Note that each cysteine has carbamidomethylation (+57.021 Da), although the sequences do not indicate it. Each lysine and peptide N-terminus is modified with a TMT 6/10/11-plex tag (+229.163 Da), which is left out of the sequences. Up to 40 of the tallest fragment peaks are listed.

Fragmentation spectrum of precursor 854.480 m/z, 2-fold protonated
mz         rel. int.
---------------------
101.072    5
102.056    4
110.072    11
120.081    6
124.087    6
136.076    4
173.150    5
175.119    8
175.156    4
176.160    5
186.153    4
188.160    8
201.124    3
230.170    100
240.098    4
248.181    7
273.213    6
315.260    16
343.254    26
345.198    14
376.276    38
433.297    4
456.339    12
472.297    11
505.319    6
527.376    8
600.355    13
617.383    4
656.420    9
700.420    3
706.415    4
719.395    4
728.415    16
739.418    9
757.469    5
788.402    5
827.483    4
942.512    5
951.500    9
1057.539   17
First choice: ILAETPDSFEK, probability 90%
Bonds covered: 8 of 10 | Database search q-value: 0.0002 | Protein match: Nuclear pore complex protein Nup88 (Nup88, Q8CEC0) | Organism: Mus musculus
Fragment matches: immonium E at 102.056; immonium F at 120.081; whole tag at 230.170; a1 at 315.260; b1 at 343.254; y1 at 376.276; b2 at 456.339; y2 at 505.319; b3 at 527.376; b4 at 656.420; y4 at 739.418; b5 at 757.469; y6 at 951.500

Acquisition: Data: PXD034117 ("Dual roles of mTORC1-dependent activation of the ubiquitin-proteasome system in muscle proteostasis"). Sample organism: Mus musculus. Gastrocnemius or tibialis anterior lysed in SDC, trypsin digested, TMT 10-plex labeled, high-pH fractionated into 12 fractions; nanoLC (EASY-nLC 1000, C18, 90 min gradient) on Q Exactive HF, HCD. The sample: material: skeletal muscle. Protease: trypsin. Spectrometer: Q Exactive HF.